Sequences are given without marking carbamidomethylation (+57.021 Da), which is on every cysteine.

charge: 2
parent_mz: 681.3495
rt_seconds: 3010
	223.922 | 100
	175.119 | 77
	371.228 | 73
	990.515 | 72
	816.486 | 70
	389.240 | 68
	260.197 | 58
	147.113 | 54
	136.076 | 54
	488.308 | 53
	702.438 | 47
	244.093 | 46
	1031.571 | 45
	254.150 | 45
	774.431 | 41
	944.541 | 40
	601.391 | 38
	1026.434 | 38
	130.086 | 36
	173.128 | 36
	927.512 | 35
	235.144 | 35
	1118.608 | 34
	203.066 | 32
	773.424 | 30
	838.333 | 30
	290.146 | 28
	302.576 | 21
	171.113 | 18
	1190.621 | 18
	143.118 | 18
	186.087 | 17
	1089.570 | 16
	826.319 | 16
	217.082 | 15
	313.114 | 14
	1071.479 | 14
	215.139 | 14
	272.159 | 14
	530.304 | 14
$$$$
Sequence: AGDSSQNTLVEIK - 99%
Calculated mass: 1360.6834 Da; Error: +0.8 ppm; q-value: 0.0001; Protein: Laforin (KK1_044828, A0A151QVA7); Position in protein: 18-30; Protein's organism: Cajanus cajan; Precursor neutral mass: 1360.684 Da; Order not shown by the fragments: A1-D3
Explained peaks: [(130.086, "y1-NH3"), (147.113, "y1"), (203.066, "DS internal"), (215.139, "TL internal"), (244.093, "b3"), (260.197, "y2"), (313.114, "b4-H2O"), (371.228, "y3-H2O"), (389.240, "y3"), (488.308, "y4"), (601.391, "y5"), (702.438, "y6"), (816.486, "y7"), (927.512, "y8-NH3"), (944.541, "y8"), (1031.571, "y9"), (1118.608, "y10")]

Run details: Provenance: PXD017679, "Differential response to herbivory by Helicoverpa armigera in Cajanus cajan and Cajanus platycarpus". Sampled organism(s): Cajanus cajan. The sample: material: leaf. Digestion was done with trypsin. Which instrument? Q Exactive HF.